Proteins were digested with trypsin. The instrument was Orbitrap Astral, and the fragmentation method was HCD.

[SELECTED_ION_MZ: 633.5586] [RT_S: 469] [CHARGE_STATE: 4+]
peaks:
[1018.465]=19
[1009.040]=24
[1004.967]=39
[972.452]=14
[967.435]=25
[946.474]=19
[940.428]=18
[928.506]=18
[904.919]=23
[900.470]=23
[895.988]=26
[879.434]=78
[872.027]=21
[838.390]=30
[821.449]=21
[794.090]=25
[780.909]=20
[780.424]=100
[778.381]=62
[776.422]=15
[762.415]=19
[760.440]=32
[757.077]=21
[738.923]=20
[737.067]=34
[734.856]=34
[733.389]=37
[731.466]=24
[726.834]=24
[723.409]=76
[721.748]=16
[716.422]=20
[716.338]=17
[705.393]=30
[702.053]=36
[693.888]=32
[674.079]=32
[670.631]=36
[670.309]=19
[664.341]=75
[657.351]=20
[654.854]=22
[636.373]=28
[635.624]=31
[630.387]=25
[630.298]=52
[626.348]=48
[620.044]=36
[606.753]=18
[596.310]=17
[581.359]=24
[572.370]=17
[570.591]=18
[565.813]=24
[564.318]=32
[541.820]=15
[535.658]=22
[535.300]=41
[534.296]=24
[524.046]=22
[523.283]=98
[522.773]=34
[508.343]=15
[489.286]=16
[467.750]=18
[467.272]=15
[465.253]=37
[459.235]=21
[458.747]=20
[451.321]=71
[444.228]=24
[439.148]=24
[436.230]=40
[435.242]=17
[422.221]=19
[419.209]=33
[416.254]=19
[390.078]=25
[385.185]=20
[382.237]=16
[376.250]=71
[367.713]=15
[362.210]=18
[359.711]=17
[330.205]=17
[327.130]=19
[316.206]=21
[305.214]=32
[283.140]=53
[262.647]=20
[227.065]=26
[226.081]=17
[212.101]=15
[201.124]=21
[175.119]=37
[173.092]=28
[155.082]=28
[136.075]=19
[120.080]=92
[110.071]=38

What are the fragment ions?
m/z 120.080: immonium F
m/z 175.119: y1
m/z 212.101: internal GPG
m/z 283.140: internal PGQ
m/z 305.214: whole tag
m/z 376.250: b1
m/z 419.209: y3-NH3
m/z 436.230: y3
m/z 523.283: b2
m/z 535.300: y4
m/z 572.370: b3-CH4SO
m/z 636.373: b3
m/z 664.341: y5
m/z 705.393: b4-H2O
m/z 716.422: b5-CH4SO
m/z 723.409: b4
m/z 726.834: y12-NH3 2+
m/z 762.415: b5-H2O
m/z 778.381: y6
m/z 780.424: b5
m/z 879.434: y7
m/z 904.919: y16 2+
m/z 1004.967: y18 2+

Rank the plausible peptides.
[TMTpro]-AM[Oxidation]LSGPGQFAENETNEVNFR
Confidence: 99%

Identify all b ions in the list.
b1, b2, b3, b4 and b5.

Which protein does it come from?
Elongin-C (ELOC, Q15369), residues 44 to 63.